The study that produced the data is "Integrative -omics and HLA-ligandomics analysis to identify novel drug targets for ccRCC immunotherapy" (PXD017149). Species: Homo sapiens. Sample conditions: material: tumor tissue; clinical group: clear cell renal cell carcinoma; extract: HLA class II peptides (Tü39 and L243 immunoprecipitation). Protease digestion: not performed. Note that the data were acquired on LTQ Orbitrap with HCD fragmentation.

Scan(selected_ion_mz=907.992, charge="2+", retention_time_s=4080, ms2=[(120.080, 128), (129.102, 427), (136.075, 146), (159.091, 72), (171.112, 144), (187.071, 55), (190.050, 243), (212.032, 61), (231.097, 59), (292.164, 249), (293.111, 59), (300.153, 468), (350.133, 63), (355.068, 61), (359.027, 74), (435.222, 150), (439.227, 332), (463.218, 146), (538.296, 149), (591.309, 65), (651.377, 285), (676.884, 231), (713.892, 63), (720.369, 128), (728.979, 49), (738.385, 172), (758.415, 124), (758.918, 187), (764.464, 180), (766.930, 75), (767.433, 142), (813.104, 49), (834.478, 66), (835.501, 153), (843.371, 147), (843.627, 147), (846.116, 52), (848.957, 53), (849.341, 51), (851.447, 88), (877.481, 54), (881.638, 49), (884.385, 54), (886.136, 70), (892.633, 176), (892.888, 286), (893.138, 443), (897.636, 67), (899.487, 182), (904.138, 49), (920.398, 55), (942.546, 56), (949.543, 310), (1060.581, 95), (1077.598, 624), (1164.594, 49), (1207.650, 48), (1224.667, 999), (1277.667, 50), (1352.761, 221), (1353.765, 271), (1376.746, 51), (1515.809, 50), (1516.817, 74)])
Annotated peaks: y3 at 439.227, y4 at 538.296, y5 at 651.377, y6 at 764.464, y7 at 835.501, y8 at 949.543, y9 at 1077.598, y10 at 1224.667, y11 at 1352.761, y11++ at 676.884, y12 at 1515.809, y12++ at 758.415, y14++ at 851.447, b2 at 171.112, b3 at 300.153, b4 at 463.218, b5 at 591.309, b6 at 738.385, b10 at 1164.594, b11 at 1277.667, b12 at 1376.746, b13++ at 766.930, y9-NH3 at 1060.581, y10-NH3 at 1207.650, b6-H2O at 720.369, a4 at 435.222, prec-NH3++ at 899.487, int(GE) at 187.071, int(YK) at 292.164, int(EY) at 293.111, int(GEY) at 350.133, imm F at 120.080, imm Y at 136.075, y12++ isotope at 758.918, y11 isotope at 1353.765, y12 isotope at 1516.817
Match: LGEYKFQNALLVRYT
P(correct): 99%
Next best: none
Monoisotopic mass: 1813.9727 Da; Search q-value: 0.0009; Protein: Albumin (ALB, P02768); Location: 422-436; Organism: Homo sapiens; Measured neutral mass: 1813.969 Da; Residues whose order the peaks leave open: Y14-T15